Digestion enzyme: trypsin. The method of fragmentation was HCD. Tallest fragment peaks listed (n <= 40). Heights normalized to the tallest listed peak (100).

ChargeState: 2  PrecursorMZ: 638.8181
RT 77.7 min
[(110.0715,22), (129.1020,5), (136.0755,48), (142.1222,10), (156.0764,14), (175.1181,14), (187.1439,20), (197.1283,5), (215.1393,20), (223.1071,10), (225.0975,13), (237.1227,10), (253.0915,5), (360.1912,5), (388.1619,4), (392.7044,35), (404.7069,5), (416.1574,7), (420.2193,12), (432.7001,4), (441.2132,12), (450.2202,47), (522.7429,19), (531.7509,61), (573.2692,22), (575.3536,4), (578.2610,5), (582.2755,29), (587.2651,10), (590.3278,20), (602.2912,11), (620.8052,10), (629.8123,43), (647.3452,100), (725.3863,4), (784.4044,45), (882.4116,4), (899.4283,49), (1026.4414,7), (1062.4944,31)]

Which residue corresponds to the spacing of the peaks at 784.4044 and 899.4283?
A residue mass of 115.0269, that of asparagine (N) with deamidation, matches the observed gap of 115.0239.

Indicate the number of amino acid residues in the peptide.
Its length is 12 residues.

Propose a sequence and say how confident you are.
1. LTYN(+0.98)HGGITGSR - very strong, 99%

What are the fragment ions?
647.3452 is y7; 531.7509 is y10(2+); 899.4283 is y9; 136.0755 is immonium Y; 450.2202 is y9(2+); 784.4044 is y8; 629.8123 is p-18(2+); 392.7044 is y8(2+); 1062.4944 is y10; 582.2755 is y11(2+); 573.2692 is y11-18(2+); 110.0715 is immonium H; 215.1393 is b2; 187.1439 is a2; 590.3278 is y6; 522.7429 is y10-18(2+); 175.1181 is y1; 225.0975 is internal-N(+0.98)H-28; 441.2132 is y9-18(2+); 420.2193 is y4; 416.1574 is internal-YN(+0.98)H; 197.1283 is b2-18; 253.0915 is internal-N(+0.98)H; 360.1912 is b3-18; 882.4116 is y9-17

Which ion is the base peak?
The ion y7 accounts for m/z 647.3452: the last 7 residues (GGITGSR), charge 1+.